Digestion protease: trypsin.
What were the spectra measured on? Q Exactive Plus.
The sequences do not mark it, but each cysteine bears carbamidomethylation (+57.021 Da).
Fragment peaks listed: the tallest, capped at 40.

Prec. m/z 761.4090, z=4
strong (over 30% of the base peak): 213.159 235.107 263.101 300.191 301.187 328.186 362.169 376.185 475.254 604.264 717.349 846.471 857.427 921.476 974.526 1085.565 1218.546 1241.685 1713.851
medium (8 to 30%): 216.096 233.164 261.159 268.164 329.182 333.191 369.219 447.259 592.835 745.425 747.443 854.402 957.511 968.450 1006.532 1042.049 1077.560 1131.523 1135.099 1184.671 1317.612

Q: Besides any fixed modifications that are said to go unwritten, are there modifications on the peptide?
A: Nope.

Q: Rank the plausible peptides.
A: SVLVDFLVSAGIKPVSIVSYNHLGNNDGK - 99%

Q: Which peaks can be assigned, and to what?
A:
300.191 → b3
376.185 → internal-DFL
263.101 → internal-DF
1713.851 → y16
604.264 → y6
1218.546 → y11
1085.565 → y21++
328.186 → internal-LVD
213.159 → internal-VL
475.254 → internal-LVDF
717.349 → y7
362.169 → internal-VDF
857.427 → y16++
235.107 → internal-DF-CO
921.476 → y17++
447.259 → internal-FLVS
1317.612 → y12
1131.523 → y10
968.450 → y9
329.182 → internal-SAGI
1006.532 → y19++
854.402 → y8
1135.099 → y22++
233.164 → internal-FL-CO
1042.049 → y20++
261.159 → internal-FL
216.096 → internal-SAG

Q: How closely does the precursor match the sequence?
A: From the calculated m/z, 761.4119, an error of -3.8 ppm follows.

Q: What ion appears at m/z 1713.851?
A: The peak at m/z 1713.851 belongs to y16, i.e. the last 16 residues (PVSIVSYNHLGNNDGK), charge 1+.